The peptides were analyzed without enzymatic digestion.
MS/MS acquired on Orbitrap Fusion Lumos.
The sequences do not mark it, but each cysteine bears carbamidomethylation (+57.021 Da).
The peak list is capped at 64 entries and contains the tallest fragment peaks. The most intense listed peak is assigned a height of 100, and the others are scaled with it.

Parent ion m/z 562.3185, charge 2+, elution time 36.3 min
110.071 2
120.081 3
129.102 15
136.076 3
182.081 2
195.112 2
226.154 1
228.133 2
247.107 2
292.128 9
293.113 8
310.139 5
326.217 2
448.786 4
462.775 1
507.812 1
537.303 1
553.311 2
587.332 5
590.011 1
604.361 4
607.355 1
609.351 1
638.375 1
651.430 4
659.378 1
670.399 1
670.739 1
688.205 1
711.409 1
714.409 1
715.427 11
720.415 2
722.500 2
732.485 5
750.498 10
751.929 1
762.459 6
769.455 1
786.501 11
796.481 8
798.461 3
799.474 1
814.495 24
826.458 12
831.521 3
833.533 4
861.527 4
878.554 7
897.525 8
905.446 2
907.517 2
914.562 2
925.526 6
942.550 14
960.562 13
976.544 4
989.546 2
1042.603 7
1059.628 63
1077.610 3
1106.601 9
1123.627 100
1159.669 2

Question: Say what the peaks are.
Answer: 1123.627: prec; 814.495: b_7; 942.550: b_8; 715.427: b_6; 786.501: a_7; 750.498: b_7-CH4SO; 292.128: y_2-H2O; 293.113: y_2-NH3; 796.481: b_7-H2O; 878.554: b_8-CH4SO; 925.526: b_8-NH3; 587.332: b_5; 310.139: y_2; 651.430: b_6-CH4SO; 136.076: Y immonium; 914.562: a_8; 182.081: y_1; 553.311: prec-H2O++; 537.303: y_4; 462.775: b_8-H2O++

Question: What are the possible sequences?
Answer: LGRLM(ox)KVQY, probability 0.98

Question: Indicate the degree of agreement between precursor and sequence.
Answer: The theoretical m/z is 562.3183, which gives an error of +0.4 ppm.

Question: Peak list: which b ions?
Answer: b5, b6, b7 and b8.

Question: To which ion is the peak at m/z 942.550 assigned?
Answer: m/z 942.550 is due to b_8, that is, the first 8 residues (LGRLMKVQ), charge 1+.

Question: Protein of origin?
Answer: Vacuolar protein sorting-associated protein 52 homolog (VPS52, Q8N1B4, Homo sapiens), residues 304 to 312.